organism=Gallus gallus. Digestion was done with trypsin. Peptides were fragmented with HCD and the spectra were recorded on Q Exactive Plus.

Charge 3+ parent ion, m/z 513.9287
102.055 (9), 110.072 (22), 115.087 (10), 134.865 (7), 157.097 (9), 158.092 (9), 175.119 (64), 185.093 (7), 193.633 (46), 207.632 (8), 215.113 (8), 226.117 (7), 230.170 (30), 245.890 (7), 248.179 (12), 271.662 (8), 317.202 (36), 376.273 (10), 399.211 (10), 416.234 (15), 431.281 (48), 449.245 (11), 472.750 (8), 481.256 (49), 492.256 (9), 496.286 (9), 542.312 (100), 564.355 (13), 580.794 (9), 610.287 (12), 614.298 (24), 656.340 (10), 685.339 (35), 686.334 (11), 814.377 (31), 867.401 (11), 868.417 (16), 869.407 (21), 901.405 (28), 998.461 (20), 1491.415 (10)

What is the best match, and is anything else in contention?
* (tmt)-SPQPSEATNSHR	high, 99%

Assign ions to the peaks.
102.055 imm E, 110.072 imm H, 157.097 int. PS-CO, 158.092 y1-NH3, 175.119 y1, 185.093 int. PS, 226.117 int. PQ, 230.170 cleaved tag, 317.202 b1, 399.211 y3, 542.312 b3, 614.298 y5, 685.339 y6, 814.377 y7, 901.405 y8, 998.461 y9

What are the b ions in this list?
b1 and b3.

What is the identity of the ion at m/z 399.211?
Ion: y3. m/z: 399.211. Corresponds to the last 3 residues (SHR), charge 1+.

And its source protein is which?
Coiled-coil domain containing 50 (CCDC50, A0A8V0YN26), residues 236 to 247.

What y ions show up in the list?
y1, y3, y5, y6, y7, y8 and y9.